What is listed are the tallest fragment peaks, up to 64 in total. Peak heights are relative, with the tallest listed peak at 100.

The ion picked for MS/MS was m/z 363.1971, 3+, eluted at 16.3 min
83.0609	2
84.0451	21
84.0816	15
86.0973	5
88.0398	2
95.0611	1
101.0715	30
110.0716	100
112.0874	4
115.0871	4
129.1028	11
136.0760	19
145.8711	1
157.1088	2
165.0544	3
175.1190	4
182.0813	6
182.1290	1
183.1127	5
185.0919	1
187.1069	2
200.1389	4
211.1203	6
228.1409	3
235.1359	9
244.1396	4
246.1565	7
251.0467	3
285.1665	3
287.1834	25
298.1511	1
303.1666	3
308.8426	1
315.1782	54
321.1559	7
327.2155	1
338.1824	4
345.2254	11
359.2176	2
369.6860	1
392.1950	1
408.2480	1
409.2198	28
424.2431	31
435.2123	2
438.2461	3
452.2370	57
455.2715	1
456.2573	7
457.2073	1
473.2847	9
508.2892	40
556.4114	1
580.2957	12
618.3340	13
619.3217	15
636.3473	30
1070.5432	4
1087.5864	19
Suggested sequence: RSAHQVARY
Estimated confidence: 0.99
Error: +1.1 ppm
Share of listed intensity explained: 75%
Cleavages seen: 7 of 8
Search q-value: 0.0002
From protein: Pyruvate kinase PKM (PKM, P14618)
Location: 436-444
Neutral mass: 1086.569 Da
Explained peaks:
83.0609	2 (unknown)
84.0451	21 (Q-NH3 immonium)
84.0816	15 (unknown)
86.0973	5 (unknown)
88.0398	2 (unknown)
95.0611	1 (unknown)
101.0715	30 (Q immonium)
110.0716	100 (H immonium)
112.0874	4 (R-NH3 immonium)
115.0871	4 (unknown)
129.1028	11 (unknown)
136.0760	19 (Y immonium)
145.8711	1 (unknown)
157.1088	2 (unknown)
165.0544	3 (unknown)
175.1190	4 (unknown)
182.0813	6 (y1+)
182.1290	1 (unknown)
183.1127	5 (unknown)
185.0919	1 (unknown)
187.1069	2 (unknown)
200.1389	4 (unknown)
211.1203	6 (unknown)
228.1409	3 (unknown)
235.1359	9 (unknown)
244.1396	4 (b2+)
246.1565	7 (unknown)
251.0467	3 (unknown)
285.1665	3 (unknown)
287.1834	25 (a3+)
298.1511	1 (b3-NH3+)
303.1666	3 (unknown)
308.8426	1 (unknown)
315.1782	54 (b3+)
321.1559	7 (y2-NH3+)
327.2155	1 (internal VAR)
338.1824	4 (y2+)
345.2254	11 (unknown)
359.2176	2 (unknown)
369.6860	1 (unknown)
392.1950	1 (y3-NH3+)
408.2480	1 (unknown)
409.2198	28 (y3+)
424.2431	31 (a4+)
435.2123	2 (b4-NH3+)
438.2461	3 (unknown)
452.2370	57 (b4+)
455.2715	1 (internal QVAR)
456.2573	7 (unknown)
457.2073	1 (unknown)
473.2847	9 (unknown)
508.2892	40 (y4+)
556.4114	1 (unknown)
580.2957	12 (b5+)
618.3340	13 (unknown)
619.3217	15 (y5-NH3+)
636.3473	30 (y5+)
1070.5432	4 (unknown)
1087.5864	19 (unknown)

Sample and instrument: The sample under study is from Homo sapiens. Sample details: extract: MHC class I immunoprecipitated peptides. Data were acquired on peptides that had not been treated with a protease. The measurements were made on orbitrap.